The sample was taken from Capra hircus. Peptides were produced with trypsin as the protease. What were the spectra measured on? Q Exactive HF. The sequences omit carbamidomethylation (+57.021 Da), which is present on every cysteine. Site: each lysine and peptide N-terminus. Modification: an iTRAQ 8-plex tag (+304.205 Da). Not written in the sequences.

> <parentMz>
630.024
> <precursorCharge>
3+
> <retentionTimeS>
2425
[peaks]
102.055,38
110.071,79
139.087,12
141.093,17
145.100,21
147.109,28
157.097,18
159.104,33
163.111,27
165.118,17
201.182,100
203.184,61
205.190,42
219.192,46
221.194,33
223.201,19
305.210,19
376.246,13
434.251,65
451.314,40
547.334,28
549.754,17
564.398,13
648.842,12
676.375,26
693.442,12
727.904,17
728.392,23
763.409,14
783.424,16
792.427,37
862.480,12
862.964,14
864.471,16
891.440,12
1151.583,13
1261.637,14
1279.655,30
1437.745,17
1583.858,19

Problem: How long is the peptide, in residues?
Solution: Peptide length = 10 residues.

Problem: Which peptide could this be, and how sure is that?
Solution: ELESFREELK (near certain)

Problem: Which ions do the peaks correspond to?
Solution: 451.314 [y1]; 564.398 [y2]; 693.442 [y3]; 727.904 [y9(2+)]; 434.251 [b1]; 547.334 [b2]; 676.375 [b3]; 763.409 [b4]; 1437.745 [b9]; 102.055 [imm. E]; 305.210 [tag ion]

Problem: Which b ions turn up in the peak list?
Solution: b1, b2, b3, b4 and b9.

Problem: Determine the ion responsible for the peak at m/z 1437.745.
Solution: mz=1437.745; ion=b9; description=the first 9 residues (ELESFREEL), charge 1+

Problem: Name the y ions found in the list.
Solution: y1, y2, y3 and y9.